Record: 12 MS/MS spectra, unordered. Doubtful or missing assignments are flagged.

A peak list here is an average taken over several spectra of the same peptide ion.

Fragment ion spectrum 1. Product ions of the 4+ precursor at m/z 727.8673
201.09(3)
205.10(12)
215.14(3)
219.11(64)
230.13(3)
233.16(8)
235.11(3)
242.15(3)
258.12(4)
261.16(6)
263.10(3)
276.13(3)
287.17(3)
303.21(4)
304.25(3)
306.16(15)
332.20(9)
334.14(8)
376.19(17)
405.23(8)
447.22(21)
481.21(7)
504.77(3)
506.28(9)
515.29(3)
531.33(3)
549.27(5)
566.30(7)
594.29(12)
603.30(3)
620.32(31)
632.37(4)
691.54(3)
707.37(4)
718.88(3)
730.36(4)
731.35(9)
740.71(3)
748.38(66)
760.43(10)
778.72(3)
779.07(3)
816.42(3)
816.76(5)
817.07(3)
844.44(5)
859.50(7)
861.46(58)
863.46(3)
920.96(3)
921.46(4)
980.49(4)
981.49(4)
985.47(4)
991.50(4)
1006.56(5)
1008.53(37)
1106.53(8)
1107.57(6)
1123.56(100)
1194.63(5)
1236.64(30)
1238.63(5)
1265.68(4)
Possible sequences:
1. GFAWLDTGTHDSLIEASTFVQTVEKR (prob. 90%)
Formula: C130H198N34O42; Protein match: Glucose-1-phosphate thymidylyltransferase 2 (rffH, P61887); Protein positions: 218-243
Peak labels: 205.10 (b2); 258.12 (b3-H2O); 276.13 (b3); 287.17 (y7+++); 303.21 (y2); 531.33 (y4); 632.37 (y5); 760.43 (y6); 778.72 (y21+++); 779.07 (y21+++ isotope); 816.42 (y22+++); 816.76 (y22+++ isotope); 859.50 (y7); 980.49 (y17++); 1006.56 (y8); 1194.63 (y10); 1265.68 (y11)

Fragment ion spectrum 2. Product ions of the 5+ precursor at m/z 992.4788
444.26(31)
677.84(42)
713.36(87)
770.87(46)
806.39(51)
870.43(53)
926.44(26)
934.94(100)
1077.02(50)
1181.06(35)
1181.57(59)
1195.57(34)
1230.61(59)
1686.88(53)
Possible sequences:
1. FTSVFVTHDQEEATEVADRVVVMSQGNIEQADAPDQVWREPATR (prob. 60%)
2. none of these (prob. 40%)
Peak labels: 444.26 (y4); 677.84 (y11++); 713.36 (y12++); 770.87 (y13++); 806.39 (y14++); 870.43 (y15++); 926.44 (y16-NH3++); 934.94 (y16++); 1077.02 (y19++); 1181.06 (b21++); 1181.57 (b21++ isotope); 1230.61 (b22++)

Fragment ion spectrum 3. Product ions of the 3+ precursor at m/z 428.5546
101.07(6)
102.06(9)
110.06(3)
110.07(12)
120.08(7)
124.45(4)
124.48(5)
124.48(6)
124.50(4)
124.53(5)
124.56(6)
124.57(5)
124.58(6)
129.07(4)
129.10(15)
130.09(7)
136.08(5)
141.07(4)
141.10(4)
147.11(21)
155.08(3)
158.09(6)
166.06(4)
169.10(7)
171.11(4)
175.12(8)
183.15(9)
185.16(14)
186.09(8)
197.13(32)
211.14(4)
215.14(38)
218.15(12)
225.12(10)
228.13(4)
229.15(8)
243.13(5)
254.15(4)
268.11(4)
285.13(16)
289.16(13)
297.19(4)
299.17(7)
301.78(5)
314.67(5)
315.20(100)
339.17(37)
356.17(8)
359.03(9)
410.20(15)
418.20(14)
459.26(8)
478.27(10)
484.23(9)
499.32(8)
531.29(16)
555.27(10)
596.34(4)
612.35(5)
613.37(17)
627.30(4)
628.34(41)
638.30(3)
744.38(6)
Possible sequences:
1. FHAQATPLENR (prob. 99%)
Formula: C56H86N18O17; Protein match: Glutamate 5-kinase (proB, P0A7B5); Protein positions: 255-265
Peak labels: 101.07 (imm. Q); 102.06 (imm. E); 110.07 (imm. H); 120.08 (imm. F); 158.09 (y1-NH3); 175.12 (y1); 285.13 (b2); 289.16 (y2); 314.67 (y5++); 356.17 (b3); 418.20 (y3); 484.23 (b4); 531.29 (y4); 555.27 (b5); 628.34 (y5); 638.30 (b6-H2O)

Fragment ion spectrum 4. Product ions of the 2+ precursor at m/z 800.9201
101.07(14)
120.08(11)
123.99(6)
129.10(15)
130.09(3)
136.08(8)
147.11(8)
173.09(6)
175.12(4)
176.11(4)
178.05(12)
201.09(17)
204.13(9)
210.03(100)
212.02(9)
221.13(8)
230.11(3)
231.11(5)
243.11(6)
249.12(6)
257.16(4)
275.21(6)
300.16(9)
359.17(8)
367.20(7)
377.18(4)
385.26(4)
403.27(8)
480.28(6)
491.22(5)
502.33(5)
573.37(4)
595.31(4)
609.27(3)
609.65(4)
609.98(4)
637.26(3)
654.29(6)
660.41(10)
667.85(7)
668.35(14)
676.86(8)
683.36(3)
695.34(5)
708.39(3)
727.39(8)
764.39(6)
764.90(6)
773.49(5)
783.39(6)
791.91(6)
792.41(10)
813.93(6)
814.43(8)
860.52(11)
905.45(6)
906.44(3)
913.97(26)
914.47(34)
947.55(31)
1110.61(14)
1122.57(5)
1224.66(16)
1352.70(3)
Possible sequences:
1. FTQNYSSLSAVQKK (prob. 99%)
Formula: C71H113N19O23
Peak labels: 101.07 (imm. Q); 120.08 (imm. F); 129.10 (y1-H2O); 130.09 (y1-NH3); 136.08 (imm. Y); 147.11 (y1); 221.13 (a2); 231.11 (b2-H2O); 249.12 (b2); 275.21 (y2); 359.17 (b3-H2O); 377.18 (b3); 385.26 (y3-H2O); 403.27 (y3); 491.22 (b4); 502.33 (y4); 573.37 (y5); 637.26 (b5-NH3); 654.29 (b5); 660.41 (y6); 667.85 (y12-H2O++); 668.35 (y12-NH3++); 676.86 (y12++); 727.39 (y13++); 773.49 (y7); 792.41 (precursor-NH3++); 860.52 (y8); 947.55 (y9); 1110.61 (y10); 1224.66 (y11)

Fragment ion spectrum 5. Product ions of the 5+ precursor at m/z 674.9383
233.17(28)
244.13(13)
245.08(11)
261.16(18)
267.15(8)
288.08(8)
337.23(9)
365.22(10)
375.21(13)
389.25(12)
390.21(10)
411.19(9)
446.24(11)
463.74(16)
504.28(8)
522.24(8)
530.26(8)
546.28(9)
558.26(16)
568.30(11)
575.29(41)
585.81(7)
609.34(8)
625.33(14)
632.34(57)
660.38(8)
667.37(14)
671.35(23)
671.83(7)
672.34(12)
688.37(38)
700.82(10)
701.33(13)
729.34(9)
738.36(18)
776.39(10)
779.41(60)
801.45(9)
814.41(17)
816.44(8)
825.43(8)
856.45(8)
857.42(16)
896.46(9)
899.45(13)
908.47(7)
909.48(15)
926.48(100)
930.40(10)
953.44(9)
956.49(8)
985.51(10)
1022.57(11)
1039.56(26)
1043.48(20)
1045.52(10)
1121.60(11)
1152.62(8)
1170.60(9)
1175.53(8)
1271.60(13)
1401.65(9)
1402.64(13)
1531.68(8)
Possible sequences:
1. FLNAEIIEDILDRTAAQDGDMIFFGADNKK (prob. 99%)
Formula: C149H232N38O49S; Protein match: Aspartate--tRNA ligase (aspS, P21889); Protein positions: 371-400
Peak labels: 233.17 (a2); 244.13 (y4-NH3++); 245.08 (internal ED); 261.16 (b2); 288.08 (internal DGD); 375.21 (b3); 389.25 (y3); 390.21 (y7++); 446.24 (b4); 463.74 (y8++); 504.28 (y4); 558.26 (b5-NH3); 575.29 (b5); 585.81 (y10++); 632.34 (y6); 660.38 (a6); 671.35 (precursor-H2O^5); 671.83 (y12++); 672.34 (y12++ isotope); 688.37 (b6); 729.34 (y13++); 738.36 (y20+++); 779.41 (y7); 801.45 (b7); 814.41 (y22+++); 857.42 (y23+++); 908.47 (y8-H2O); 926.48 (y8); 1039.56 (y9); 1045.52 (b9); 1170.60 (y10)

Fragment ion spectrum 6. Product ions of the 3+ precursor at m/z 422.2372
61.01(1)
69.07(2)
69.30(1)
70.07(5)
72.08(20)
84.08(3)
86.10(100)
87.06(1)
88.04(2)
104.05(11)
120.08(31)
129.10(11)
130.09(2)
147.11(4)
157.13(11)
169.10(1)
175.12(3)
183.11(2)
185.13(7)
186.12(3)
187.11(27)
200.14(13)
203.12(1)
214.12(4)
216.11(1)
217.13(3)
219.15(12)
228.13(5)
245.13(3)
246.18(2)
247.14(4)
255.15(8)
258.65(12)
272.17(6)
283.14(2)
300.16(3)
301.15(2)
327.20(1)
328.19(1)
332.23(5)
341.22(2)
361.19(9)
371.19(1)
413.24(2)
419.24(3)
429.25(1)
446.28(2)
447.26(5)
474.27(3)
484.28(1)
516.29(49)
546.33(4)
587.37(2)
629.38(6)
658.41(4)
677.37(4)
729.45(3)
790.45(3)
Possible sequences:
1. FVN[Deamidated]ILMVDGKK (prob. 99%)
Formula: C58H97N13O16S; Protein match: Small ribosomal subunit protein uS7 (rpsG, P02359); Protein positions: 26-36
Peak labels: 72.08 (imm. V); 84.08 (imm. K-NH3); 86.10 (imm. L/I); 88.04 (imm. D); 104.05 (imm. M); 120.08 (imm. F); 129.10 (y1-H2O); 130.09 (y1-NH3); 147.11 (y1); 186.12 (internal GK); 217.13 (internal LM-CO); 219.15 (a2); 245.13 (internal LM); 247.14 (b2); 301.15 (internal DGK); 328.19 (internal VN[Deamidated]I); 332.23 (y3); 429.25 (y4-H2O); 447.26 (y4); 546.33 (y5); 677.37 (y6); 790.45 (y7)

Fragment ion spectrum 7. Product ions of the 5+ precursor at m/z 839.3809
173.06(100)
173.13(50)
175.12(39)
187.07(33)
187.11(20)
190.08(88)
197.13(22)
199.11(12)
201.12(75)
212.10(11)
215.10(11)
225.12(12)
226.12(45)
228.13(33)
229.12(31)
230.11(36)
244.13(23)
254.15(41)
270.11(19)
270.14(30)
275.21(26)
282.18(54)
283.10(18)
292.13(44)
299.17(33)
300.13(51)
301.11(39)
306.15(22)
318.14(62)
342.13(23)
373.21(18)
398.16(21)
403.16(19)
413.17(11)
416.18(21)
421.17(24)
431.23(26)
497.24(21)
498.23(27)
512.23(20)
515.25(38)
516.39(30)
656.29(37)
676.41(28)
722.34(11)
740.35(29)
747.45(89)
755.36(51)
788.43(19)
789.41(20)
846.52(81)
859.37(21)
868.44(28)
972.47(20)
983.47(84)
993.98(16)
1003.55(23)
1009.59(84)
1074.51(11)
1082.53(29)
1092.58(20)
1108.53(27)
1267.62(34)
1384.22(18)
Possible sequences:
1. GETQVTDQLTGYGQWEYQIQGNSAEN[Deamidated]ENNSWTRVAFA (prob. 20%)
2. GETQVTDQLTGYGQWEYQIQGN[Deamidated]SAENENNSWTRVAFA (prob. 15%)
3. GETQVTDQLTGYGQWEYQIQGNSAENEN[Deamidated]NSWTRVAFA (prob. 15%)
4. GETQVTDQLTGYGQWEYQIQGNSAENENN[Deamidated]SWTRVAFA (prob. 15%)
5. none of these (prob. 35%)
Positional isomers that this scan does not fully resolve.
Peak labels under the best match: 187.07 (b2); 270.11 (b3-H2O); 398.16 (b4-H2O); 416.18 (b4); 497.24 (b5-H2O); 498.23 (b5-NH3); 515.25 (b5); 859.37 (b8); 972.47 (b9)

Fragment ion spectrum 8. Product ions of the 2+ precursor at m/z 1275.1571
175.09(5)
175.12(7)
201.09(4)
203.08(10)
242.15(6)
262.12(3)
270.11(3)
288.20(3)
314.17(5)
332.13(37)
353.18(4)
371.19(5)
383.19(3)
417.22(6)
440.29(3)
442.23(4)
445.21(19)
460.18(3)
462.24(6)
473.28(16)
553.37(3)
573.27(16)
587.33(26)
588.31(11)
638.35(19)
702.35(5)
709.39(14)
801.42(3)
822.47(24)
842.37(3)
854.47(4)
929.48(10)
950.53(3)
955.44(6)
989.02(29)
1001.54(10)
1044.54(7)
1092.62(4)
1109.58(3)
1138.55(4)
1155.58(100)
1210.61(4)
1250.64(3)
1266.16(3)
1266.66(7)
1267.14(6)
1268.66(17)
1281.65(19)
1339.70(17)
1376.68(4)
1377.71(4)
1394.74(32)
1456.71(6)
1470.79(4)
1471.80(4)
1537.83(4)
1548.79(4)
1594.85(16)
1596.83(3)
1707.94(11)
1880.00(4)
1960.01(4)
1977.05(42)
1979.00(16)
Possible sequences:
1. GFGVPTLIAVHPEN[Deamidated]DPKGEGMAIAK (prob. 40%)
2. GFGVTPLIAVHPEN[Deamidated]DPKGEGMAIAK (prob. 15%)
3. none of these (prob. 45%)
Two adjacent residues could be the other way round.
Peak labels under the best match: 262.12 (b3); 702.35 (y7-NH3); 1001.54 (y10); 1092.62 (b11); 1266.16 (precursor-H2O++); 1266.66 (precursor-NH3++); 1267.14 (precursor-NH3++ isotope); 1548.79 (b15); 1960.01 (b19)

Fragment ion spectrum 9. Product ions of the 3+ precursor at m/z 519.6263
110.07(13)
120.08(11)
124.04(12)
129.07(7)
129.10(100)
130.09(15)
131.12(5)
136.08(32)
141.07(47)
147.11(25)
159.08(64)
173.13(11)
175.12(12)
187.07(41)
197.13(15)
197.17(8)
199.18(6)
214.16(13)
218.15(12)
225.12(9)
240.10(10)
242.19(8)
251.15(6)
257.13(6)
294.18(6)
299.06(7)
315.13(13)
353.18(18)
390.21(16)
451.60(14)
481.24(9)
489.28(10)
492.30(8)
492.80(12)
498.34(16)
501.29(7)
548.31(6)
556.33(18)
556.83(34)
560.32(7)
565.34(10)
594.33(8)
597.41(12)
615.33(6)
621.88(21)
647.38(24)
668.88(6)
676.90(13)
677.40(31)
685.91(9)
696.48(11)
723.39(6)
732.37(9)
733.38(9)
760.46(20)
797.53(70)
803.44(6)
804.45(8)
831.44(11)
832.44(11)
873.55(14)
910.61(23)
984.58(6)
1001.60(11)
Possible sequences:
1. GEQLQQLIKETAAK (prob. 99%)
Formula: C67H117N19O23
Peak labels: 129.10 (y1-H2O); 130.09 (y1-NH3); 147.11 (y1); 159.08 (a2); 187.07 (b2); 218.15 (y2); 315.13 (b3); 492.30 (y9-H2O++); 492.80 (y9-NH3++); 556.33 (y10-H2O++); 556.83 (y10-NH3++); 565.34 (y10++); 621.88 (y11++); 647.38 (y6); 676.90 (y12-H2O++); 677.40 (y12-NH3++); 685.91 (y12++); 760.46 (y7); 873.55 (y8); 984.58 (y9-NH3); 1001.60 (y9)

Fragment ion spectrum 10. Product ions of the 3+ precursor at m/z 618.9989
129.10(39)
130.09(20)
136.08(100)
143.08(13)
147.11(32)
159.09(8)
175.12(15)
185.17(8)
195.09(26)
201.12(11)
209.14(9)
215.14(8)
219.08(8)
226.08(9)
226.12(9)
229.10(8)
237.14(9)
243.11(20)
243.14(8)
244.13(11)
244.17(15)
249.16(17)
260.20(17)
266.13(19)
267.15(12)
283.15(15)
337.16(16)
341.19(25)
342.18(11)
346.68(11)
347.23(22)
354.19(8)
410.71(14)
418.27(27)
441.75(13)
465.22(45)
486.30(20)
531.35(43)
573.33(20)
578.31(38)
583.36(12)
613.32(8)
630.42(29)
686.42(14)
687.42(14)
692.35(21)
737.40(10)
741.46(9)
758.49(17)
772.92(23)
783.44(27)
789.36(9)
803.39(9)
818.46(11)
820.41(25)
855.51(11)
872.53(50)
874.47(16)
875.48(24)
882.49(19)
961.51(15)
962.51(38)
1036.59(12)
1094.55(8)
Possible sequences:
1. GHAAQLNQYNQVLASLK (prob. 99%)
Formula: C81H131N25O25
Peak labels: 129.10 (y1-H2O); 130.09 (y1-NH3); 136.08 (imm. Y); 143.08 (internal AA); 147.11 (y1); 195.09 (b2); 201.12 (y4-NH3++); 243.11 (internal NQ); 260.20 (y2); 266.13 (b3); 337.16 (b4); 342.18 (internal NQV); 346.68 (b7++); 347.23 (y3); 410.71 (b8++); 418.27 (y4); 465.22 (b5); 531.35 (y5); 573.33 (y10-H2O++); 578.31 (b6); 630.42 (y6); 692.35 (b7); 758.49 (y7); 803.39 (b8-NH3); 820.41 (b8); 855.51 (y8-NH3); 872.53 (y8)

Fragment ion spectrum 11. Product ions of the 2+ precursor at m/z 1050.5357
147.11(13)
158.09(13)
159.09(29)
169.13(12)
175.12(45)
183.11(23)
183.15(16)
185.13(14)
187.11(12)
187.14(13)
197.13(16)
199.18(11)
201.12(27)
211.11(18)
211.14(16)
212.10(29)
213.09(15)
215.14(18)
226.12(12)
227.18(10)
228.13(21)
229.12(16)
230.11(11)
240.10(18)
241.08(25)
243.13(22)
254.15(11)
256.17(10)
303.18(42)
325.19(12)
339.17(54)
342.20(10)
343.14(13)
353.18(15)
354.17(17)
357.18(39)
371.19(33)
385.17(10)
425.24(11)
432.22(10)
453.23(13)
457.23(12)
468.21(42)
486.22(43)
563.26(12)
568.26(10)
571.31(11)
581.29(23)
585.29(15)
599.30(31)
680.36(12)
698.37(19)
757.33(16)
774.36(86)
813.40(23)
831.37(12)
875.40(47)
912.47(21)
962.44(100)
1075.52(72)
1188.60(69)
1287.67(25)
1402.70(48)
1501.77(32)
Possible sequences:
1. EVQELVDVLLSTPNMEQR (prob. 99%)
Formula: C89H150N24O32S; Protein match: Formate hydrogenlyase subunit 5 (hycE, P16431); Protein positions: 355-372
Peak labels: 158.09 (y1-NH3); 175.12 (y1); 199.18 (internal LL-CO); 201.12 (a2); 211.11 (b2-H2O); 212.10 (internal PN); 215.14 (internal EL-CO); 227.18 (internal LL); 228.13 (internal VQ); 229.12 (b2); 243.13 (internal EL); 303.18 (y2); 339.17 (b3-H2O); 342.20 (internal ELV); 343.14 (internal PNM); 353.18 (internal QEL-H2O); 357.18 (b3); 371.19 (internal QEL); 432.22 (y3); 457.23 (internal ELVD); 468.21 (b4-H2O); 486.22 (b4); 563.26 (y4); 571.31 (a5); 581.29 (b5-H2O); 599.30 (b5); 680.36 (b6-H2O); 698.37 (b6); 757.33 (y6-NH3); 774.36 (y6); 813.40 (b7); 875.40 (y7); 912.47 (b8); 962.44 (y8); 1075.52 (y9); 1188.60 (y10); 1287.67 (y11); 1402.70 (y12); 1501.77 (y13)

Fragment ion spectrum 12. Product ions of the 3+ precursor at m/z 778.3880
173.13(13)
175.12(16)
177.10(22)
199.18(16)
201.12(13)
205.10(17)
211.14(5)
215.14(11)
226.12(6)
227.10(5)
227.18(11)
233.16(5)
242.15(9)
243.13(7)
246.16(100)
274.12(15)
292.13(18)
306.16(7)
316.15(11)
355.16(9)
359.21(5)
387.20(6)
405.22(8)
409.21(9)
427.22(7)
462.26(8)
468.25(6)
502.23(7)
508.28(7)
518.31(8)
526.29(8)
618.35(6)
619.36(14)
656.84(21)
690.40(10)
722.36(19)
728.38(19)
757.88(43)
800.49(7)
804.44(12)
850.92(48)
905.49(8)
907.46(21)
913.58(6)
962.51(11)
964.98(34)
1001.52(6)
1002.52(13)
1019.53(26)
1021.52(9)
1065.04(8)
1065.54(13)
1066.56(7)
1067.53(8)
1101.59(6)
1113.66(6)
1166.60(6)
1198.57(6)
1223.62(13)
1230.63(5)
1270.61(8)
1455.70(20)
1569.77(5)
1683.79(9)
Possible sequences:
1. GFSIDLWAMPVQRPYNPN[Deamidated]AR (prob. 95%)
Formula: C106H157N29O29S; Protein match: Dipeptide-binding protein (dppA, P23847); Protein positions: 371-390
Peak labels: 173.13 (internal SI-CO); 175.12 (y1); 177.10 (a2); 201.12 (internal SI); 205.10 (b2); 246.16 (y2); 274.12 (b3-H2O); 292.13 (b3); 316.15 (internal SID); 387.20 (b4-H2O); 502.23 (b5-H2O); 656.84 (y11++); 722.36 (y12++); 757.88 (y13++); 850.92 (y14++); 907.46 (y15++); 964.98 (y16++); 1065.04 (y18++); 1065.54 (y18++ isotope); 1683.79 (y14-NH3)

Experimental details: The biological source of the sample is Escherichia coli. MS2 fragmentation method: HCD.